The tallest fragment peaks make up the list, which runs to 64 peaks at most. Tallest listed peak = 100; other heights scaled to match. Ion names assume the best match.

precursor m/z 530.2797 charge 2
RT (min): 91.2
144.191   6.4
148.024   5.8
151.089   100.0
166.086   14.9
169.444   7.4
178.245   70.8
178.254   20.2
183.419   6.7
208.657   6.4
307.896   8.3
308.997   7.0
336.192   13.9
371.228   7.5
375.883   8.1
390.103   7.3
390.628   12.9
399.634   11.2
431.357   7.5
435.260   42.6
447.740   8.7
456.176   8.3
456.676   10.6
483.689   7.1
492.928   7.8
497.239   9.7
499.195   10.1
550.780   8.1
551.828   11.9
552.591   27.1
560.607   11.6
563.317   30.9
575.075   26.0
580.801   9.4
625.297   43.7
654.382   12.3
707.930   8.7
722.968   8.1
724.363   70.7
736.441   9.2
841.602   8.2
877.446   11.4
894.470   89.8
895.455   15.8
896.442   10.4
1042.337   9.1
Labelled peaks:
166.086 y1 +F
336.192 y3 +GL
435.260 y4 +V
563.317 y5 +Q
497.239 b4
625.297 b5 +Q
724.363 b6 +V
894.470 b8 +GL
877.446 b8-NH3
Rank 1: LYGYQVGLF
Assignment confidence: 99%
PTMs: none | Bond coverage: 4 of 8 | Order taken from the database: L1-Y4, G7-L8

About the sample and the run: Material from Homo sapiens was analysed. Sample details: material: CD34-enriched hematopoietic progenitor cells from mobilized blood; clinical group: benign (no hematological malignancy); extract: HLA class I peptides (W6/32 immunoaffinity); method: nano-LC-MS/MS, Orbitrap Fusion Lumos, CID, positive. Peptides analyzed as is, no protease digest. For these spectra the fragmentation method was CID.